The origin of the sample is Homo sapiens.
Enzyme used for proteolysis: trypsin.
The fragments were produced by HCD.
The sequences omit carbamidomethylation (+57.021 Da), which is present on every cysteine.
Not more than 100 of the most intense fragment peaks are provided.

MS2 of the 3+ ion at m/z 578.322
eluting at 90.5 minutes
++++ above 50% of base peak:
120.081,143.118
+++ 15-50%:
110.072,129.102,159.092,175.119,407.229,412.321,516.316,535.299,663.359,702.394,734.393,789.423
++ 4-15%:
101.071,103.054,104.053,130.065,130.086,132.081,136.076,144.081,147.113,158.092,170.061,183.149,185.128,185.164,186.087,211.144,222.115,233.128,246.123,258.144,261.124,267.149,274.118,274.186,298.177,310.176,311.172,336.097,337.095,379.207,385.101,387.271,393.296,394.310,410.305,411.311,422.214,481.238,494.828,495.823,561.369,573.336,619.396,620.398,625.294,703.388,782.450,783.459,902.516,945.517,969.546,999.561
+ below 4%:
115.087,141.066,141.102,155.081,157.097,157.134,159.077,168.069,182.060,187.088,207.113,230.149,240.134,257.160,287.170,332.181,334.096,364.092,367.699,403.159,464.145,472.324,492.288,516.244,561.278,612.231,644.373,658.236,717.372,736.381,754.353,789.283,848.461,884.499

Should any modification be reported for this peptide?
Yes, the following: carbamylation on the N-terminus.

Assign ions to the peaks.
y1 at 175.119, y2 at 274.186, y3 at 387.271, y4 at 516.316, y5 at 702.394, y6 at 789.423, y7 at 902.516, y8 at 999.561, b1 at 157.097, b3 at 422.214, b4 at 535.299, b5 at 663.359, b5++ at 332.181, b6 at 734.393, b6++ at 367.699, y1-NH3 at 158.092, y7-H2O at 884.499, b2-H2O at 267.149, b6-NH3 at 717.372, a1 at 129.102, a2 at 257.160, internal PLS at 298.177, internal QHI at 379.207, internal SWE at 403.159, internal LSWE at 516.244, immonium Q at 101.071, immonium H at 110.072, immonium W at 159.092

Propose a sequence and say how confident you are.
[+43.0058]-LQHIQAPLSWELVR
Confidence: 99%

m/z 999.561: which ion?
m/z 999.561 represents y8, namely the last 8 residues (PLSWELVR), charge 1+.

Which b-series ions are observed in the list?
b1, b3, b4, b5 and b6.

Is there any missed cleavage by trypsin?
It has none.

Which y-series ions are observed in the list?
y1, y2, y3, y4, y5, y6, y7 and y8.